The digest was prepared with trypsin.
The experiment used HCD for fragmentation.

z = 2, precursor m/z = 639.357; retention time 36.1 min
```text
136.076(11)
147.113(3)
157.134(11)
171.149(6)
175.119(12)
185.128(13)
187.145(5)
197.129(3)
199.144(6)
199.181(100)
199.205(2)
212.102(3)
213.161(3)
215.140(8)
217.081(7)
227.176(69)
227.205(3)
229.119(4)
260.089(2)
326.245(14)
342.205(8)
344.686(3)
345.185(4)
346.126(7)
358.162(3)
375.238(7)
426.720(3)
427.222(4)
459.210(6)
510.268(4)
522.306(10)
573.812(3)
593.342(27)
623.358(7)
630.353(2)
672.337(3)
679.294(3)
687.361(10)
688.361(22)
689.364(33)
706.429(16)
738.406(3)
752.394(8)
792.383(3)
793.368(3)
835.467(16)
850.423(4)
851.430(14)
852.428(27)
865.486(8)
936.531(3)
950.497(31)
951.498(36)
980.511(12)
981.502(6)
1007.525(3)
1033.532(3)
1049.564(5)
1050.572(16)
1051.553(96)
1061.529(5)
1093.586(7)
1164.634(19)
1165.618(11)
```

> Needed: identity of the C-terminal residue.
R, arginine.

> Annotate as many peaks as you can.
175.119 y1; 375.238 y3; 522.306 y4; 593.342 y5; 706.429 y6; 835.467 y7; 950.497 y8; 1051.553 y9; 1164.634 y10; 227.176 b2; 1033.532 y9-H2O; 573.812 y10-H2O++; 738.406 b7-H2O; 199.181 a2; 630.353 p-H2O++; 157.134 int. IA-CO; 185.128 int. IA; 187.145 int. LT-CO; 197.129 int. LT-H2O; 215.140 int. LT; 217.081 int. TD; 346.126 int. TDE; 358.162 int. DEI; 459.210 int. LTDE; 951.498 y8 isotope

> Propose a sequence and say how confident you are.
ILTDEIAFSLR (good, 90%)

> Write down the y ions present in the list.
y1, y3, y4, y5, y6, y7, y8, y9 and y10.

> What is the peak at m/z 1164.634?
mz=1164.634; ion=y10; description=the last 10 residues (LTDEIAFSLR), charge 1+

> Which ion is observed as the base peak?
The ion a2 gives the peak at m/z 199.181; it corresponds to the first 2 residues (IL), charge 1+, minus CO.

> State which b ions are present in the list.
b2.